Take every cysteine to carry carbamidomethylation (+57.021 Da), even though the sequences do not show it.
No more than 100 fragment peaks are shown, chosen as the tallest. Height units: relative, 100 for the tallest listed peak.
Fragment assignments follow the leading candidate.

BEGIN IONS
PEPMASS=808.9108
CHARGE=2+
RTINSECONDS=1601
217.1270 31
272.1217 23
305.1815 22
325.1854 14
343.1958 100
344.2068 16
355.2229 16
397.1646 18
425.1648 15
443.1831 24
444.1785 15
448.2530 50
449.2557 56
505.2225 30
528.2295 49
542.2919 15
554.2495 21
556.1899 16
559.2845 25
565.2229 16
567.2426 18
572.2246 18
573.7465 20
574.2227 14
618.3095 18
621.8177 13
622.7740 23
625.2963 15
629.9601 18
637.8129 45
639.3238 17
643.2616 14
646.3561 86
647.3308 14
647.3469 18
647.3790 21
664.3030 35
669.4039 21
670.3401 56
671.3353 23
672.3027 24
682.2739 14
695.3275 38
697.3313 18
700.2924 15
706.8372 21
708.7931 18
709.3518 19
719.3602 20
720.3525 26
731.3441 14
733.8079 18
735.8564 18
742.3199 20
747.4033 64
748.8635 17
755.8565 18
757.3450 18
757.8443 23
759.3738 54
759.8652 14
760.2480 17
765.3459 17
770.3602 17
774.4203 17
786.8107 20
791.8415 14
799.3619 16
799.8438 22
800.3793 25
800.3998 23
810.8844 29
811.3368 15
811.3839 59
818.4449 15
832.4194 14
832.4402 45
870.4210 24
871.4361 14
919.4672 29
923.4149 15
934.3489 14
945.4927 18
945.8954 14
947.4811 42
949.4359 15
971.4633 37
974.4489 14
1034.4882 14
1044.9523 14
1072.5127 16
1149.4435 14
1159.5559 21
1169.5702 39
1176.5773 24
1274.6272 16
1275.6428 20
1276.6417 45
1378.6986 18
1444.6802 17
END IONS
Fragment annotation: 448.2530 y4, 646.3561 y6, 747.4033 y7, 818.4449 y8, 947.4811 y9, 1274.6272 y12, 637.8129 y12^2, 695.3275 y13^2, 759.3738 y14^2, 343.1958 b3, 670.3401 b6, 870.4210 b8, 971.4633 b9, 1169.5702 b11, 735.8564 b14^2, 1159.5559 y11-18, 325.1854 b3-18, 625.2963 b12-17^2, 800.3998 parent-17^2, 528.2295 PTEEA internal
Best candidate: VKDPTEEATPTPFGK
Estimated confidence: very high
Modifications: none
Formula: C72H113N17O25
Monoisotopic mass: 1615.8094 Da
Precursor mass error: -1.4 ppm
Share of listed intensity explained: 33%
Source protein: Rab3 GTPase-activating protein non-catalytic subunit (RAB3GAP2, Q9H2M9)
Species: Homo sapiens
Residues the ladder does not order: P4-E6, P10-T11, P12-G14

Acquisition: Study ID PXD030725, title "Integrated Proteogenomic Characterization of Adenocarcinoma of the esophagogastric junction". The biological material was derived from Homo sapiens. Sample conditions: material: esophagogastric junction tissue. Peptides were produced with trypsin as the protease. Recorded on autoflex.